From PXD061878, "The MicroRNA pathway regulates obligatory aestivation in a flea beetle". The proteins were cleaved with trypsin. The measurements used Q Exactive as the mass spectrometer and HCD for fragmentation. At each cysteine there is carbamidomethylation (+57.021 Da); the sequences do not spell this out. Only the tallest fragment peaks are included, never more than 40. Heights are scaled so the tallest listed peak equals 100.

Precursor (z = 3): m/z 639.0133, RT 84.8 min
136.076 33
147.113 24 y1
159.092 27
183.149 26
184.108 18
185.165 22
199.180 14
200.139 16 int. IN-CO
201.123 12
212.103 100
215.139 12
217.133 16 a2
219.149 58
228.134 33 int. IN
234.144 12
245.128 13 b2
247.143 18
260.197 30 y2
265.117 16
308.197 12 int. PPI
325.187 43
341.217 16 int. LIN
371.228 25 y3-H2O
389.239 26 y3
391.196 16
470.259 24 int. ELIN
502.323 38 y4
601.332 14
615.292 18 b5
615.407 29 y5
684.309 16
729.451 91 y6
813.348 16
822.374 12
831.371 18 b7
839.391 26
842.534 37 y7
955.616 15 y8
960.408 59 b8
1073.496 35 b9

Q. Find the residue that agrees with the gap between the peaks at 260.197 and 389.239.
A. The spacing of 129.042 matches glutamate (E), whose residue mass is 129.043.

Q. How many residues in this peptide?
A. Peptide length = 16 residues.

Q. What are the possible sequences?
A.
* FPPICSEELINLLELK	98%

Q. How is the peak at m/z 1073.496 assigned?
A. m/z 1073.496 = b9; the first 9 residues (FPPICSEEL), charge 1+.